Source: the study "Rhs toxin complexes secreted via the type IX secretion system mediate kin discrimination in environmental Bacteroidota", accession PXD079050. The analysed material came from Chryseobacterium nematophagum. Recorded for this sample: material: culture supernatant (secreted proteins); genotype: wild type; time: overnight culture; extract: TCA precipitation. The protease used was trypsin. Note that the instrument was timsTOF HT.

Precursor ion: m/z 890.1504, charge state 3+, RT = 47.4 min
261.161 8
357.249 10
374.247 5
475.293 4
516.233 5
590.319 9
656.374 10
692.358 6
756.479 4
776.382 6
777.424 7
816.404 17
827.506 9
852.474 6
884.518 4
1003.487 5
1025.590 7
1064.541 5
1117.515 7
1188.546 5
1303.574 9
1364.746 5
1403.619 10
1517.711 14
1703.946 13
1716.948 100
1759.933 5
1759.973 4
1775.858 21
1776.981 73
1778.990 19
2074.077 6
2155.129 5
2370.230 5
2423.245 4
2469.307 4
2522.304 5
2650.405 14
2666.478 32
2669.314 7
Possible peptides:
#1 KAVNTSTDFVIQLDNAIKN[Deamidated]SYVVK (confidence 0.15)
#2 KAVNTSTDFVIQLDN[Deamidated]AIKNSYVVK (confidence 0.15)
#3 KAVN[Deamidated]TSTDFVIQLDNAIKNSYVVK (confidence 0.10)
#4 anything else (confidence 0.60)
The peaks do not settle the modification site.
Ions assigned (top candidate): 692.358 (y6-H2O), 1364.746 (y12), 2074.077 (b19), 2155.129 (y19), 2370.230 (y21), 2423.245 (b22), 2469.307 (y22), 2522.304 (b23)